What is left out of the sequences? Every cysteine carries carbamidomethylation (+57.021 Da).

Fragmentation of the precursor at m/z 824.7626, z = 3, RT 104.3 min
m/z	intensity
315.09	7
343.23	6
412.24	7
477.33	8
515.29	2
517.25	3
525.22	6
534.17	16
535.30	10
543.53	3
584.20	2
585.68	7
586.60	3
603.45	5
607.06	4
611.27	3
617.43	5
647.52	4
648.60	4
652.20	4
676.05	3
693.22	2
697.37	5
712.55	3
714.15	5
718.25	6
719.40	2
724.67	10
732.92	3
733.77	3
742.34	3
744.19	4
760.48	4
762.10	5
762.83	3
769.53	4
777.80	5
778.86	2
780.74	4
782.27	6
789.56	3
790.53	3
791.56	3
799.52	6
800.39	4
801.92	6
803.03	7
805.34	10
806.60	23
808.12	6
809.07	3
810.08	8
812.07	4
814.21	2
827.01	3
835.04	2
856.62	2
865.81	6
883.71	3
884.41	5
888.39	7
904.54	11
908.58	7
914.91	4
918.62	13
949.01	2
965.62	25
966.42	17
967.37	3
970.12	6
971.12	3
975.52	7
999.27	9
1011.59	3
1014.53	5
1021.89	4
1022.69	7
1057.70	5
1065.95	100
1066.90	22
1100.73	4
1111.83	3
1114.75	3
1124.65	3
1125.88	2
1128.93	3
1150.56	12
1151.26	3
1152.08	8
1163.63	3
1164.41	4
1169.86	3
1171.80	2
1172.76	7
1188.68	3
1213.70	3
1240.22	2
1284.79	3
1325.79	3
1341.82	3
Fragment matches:
  477.33 y4
  534.17 y5 +G
  805.34 y8 +SAL
  918.62 y9 +I
  1188.68 y12 +GNV
  965.62 y19^2
  1065.95 y21^2 +SI
  1150.56 y23^2 +GI
  343.23 b3 +[Carbamyl]-EGI
  1341.82 b13
  904.54 b18-H2O^2
Proposed sequence: [Carbamyl]-EGISINCGLLALGNVISALGDQSK
P(correct): 0.90
Modified residues: carbamylation on the N-terminus; Elemental formula: C104H178N30O37S; Monoisotopic mass: 2471.2690 Da; Precursor mass error: -1.2 ppm; Explained intensity: 32%; Backbone bonds with an ion: 9 of 23; Source protein: Kinesin-like protein KIF21B (Kif21b, Q9QXL1); Protein positions: 293-316; Observed mass: 2471.266 Da; Order not shown by the fragments: G2-I3, S4-I5, N6-L12, N14-V15, S17-L19, D21-K24

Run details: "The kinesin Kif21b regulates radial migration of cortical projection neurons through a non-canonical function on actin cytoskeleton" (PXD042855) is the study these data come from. The sample was sourced from Mus musculus. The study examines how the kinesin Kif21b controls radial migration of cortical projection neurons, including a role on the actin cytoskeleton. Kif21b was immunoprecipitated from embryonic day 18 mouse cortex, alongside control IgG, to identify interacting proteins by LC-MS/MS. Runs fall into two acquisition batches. The proteins were cleaved with trypsin. Fragmentation was carried out by CID, with Orbitrap Exploris 480 as the instrument. MS2 resolution: low (0.5 m/z tolerance).